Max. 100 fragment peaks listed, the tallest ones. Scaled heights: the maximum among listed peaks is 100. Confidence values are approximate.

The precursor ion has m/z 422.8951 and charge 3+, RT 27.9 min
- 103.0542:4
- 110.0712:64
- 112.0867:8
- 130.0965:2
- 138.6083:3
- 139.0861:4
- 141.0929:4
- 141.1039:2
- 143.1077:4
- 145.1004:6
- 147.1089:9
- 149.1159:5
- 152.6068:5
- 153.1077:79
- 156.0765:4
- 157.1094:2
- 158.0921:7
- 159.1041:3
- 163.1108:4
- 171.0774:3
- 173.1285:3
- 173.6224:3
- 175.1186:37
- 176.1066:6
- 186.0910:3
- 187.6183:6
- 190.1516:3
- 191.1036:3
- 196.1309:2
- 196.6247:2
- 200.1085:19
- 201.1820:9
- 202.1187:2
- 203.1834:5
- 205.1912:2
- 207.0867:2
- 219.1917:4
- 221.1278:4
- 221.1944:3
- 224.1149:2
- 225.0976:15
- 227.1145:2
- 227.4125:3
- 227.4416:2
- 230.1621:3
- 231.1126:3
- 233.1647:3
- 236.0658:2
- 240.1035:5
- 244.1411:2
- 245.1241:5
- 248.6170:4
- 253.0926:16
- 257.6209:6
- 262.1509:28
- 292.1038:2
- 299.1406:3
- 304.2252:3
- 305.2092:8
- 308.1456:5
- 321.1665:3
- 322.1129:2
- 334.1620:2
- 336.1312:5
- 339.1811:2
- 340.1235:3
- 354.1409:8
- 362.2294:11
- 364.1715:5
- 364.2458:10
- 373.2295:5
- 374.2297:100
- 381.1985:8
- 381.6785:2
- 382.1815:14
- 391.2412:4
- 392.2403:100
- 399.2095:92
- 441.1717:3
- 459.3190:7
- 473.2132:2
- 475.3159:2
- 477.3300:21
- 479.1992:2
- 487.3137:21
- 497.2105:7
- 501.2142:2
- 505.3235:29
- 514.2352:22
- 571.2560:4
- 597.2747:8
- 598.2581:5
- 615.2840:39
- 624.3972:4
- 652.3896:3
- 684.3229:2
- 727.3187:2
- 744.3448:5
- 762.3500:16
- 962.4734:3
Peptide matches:
1. (+304.21)-SLFTDHSR	0.99
Chemical formula: C48[13C]7H87N16[15N]O17 | Intensity explained: 63% | Bonds covered: 7 of 7 | Observed mass: 1265.663 Da | Order not shown by the fragments: none
Peak assignments:
y1 +R 175.1186
y2 +S 262.1509
y3 +H 399.2095
y3(2+) 200.1085
y4 +D 514.2352
y4(2+) 257.6209
y5 +T 615.2840
y5(2+) 308.1456
y6 +F 762.3500
y6(2+) 381.6785
b1 +(+304.21)-S 392.2403
b2 +L 505.3235
b3 +F 652.3896
y1-H2O 157.1094
y1-NH3 158.0921
y2-H2O 244.1411
y2-NH3 245.1241
y3-H2O 381.1985
y3-NH3 382.1815
y3-H2O(2+) 191.1036
y4-NH3 497.2105
y4-H2O(2+) 248.6170
y5-H2O 597.2747
y5-NH3 598.2581
y5-H2O(2+) 299.1406
y6-H2O 744.3448
b2-H2O 487.3137
a1 364.2458
a2 477.3300
a3 624.3972
internal HS-H2O 207.0867
internal HS 225.0976
internal DH 253.0926
internal DHS-H2O 322.1129
internal TDH-H2O 336.1312
internal DHS 340.1235
internal TDH 354.1409
internal TDHS 441.1717
imm H 110.0712
imm R-NH3 112.0867
intact tag 305.2092

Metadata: Sample organism: Capra hircus. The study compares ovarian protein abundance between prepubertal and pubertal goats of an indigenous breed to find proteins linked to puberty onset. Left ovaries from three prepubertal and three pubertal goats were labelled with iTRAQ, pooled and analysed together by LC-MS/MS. Recorded for this sample: strain: Anhui white goat; material: ovary; itraq mix: prepubertal and pubertal ovaries. Peptides were generated by digestion with trypsin. Instrument = Q Exactive HF.